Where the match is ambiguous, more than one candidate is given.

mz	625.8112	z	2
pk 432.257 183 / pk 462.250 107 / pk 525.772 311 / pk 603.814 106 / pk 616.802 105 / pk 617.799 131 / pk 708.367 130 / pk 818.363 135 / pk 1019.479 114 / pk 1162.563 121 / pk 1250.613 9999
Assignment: AEEGRFESLGR
Estimated confidence: 90%
Modified residues: none; Elemental formula: C52H83N17O19; Calculated mass: 1249.6051 Da; Error: +2.2 ppm; Share of listed intensity explained: 96%; Bond coverage: 4 of 10; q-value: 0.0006; Protein: DUF983 domain-containing protein (CCNA_03214, A0A0H3CCP1); Position in protein: 118-128; Species: Caulobacter vibrioides; Measured neutral mass: 1249.608 Da; Order not fixed by the main ion series: A1-E2, E3-R5, F6-E7, S8-L9, G10-R11
Fragment annotation:
| m/z | ion |
|---|---|
| 1250.613 | prec |
| 525.772 | y_9++ |
| 432.257 | y_4 |
| 708.367 | y_6 |
| 1162.563 | y_10-NH3 |
| 1019.479 | b_9 |
| 616.802 | prec-H2O++ |

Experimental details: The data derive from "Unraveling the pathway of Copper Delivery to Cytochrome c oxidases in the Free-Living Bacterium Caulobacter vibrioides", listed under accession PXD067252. Material from Caulobacter vibrioides NA1000 was analysed. Sample details: strain: NA1000; material: whole cells. Digestion of the proteins employed trypsin. The mass spectrometer used for acquisition was timsTOF Pro.